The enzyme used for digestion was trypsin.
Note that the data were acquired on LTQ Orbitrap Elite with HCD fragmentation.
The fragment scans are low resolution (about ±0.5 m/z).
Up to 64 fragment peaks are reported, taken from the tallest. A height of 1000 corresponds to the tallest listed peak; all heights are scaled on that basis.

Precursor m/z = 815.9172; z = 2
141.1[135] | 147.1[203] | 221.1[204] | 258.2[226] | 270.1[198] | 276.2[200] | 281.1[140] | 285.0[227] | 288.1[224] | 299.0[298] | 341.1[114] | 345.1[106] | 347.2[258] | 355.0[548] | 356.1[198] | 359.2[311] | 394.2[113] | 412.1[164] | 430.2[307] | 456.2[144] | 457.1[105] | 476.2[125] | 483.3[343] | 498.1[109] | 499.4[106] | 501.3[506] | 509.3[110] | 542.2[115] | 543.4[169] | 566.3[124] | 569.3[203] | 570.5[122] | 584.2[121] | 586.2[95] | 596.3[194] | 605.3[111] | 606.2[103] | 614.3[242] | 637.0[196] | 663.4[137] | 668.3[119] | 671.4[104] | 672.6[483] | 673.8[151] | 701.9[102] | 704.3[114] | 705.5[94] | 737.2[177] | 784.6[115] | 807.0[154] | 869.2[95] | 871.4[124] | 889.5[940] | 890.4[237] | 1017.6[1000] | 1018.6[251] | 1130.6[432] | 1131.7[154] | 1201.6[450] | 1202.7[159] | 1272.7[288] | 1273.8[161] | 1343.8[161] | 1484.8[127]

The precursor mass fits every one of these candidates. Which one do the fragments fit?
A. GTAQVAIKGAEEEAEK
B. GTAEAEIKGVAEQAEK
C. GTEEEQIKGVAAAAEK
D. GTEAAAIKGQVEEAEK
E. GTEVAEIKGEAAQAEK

Final answer: D, GTEAAAIKGQVEEAEK. Count the b and y ions that match: 10 for A, 11 for B, 11 for C, 22 for D and 9 for E.

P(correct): 99%
Matched peaks: y9+ 1017.6 | y8+ 889.5 | b6+ 501.3 | y13++ 672.6 | y11+ 1201.6 | y10+ 1130.6 | b6-H2O+ 483.3 | b4+ 359.2 | b5+ 430.2 | y12+ 1272.7 | y3+ 347.2 | y9+ 13C 1018.6 | b7+ 614.3 | y8+ 13C 890.4 | y2-H2O+ 258.2 | b3+ 288.1 | y1+ 147.1 | y2+ 276.2 | b3-H2O+ 270.1 | y12++ 637.0 | b7-H2O+ 596.3 | y14++ 737.2 | b5-H2O+ 412.1 | y13+ 1343.8 | y12+ 13C 1273.8 | y11+ 13C 1202.7 | y10+ 13C 1131.7 | p-H2O++ 807.0 | b2-H2O+ 141.1 | b15+ 1484.8 | y4+ 476.2 | y8-H2O+ 871.4 | b4-H2O+ 341.1 | y6+ 704.3 | y5+ 605.3 | y9++ 509.3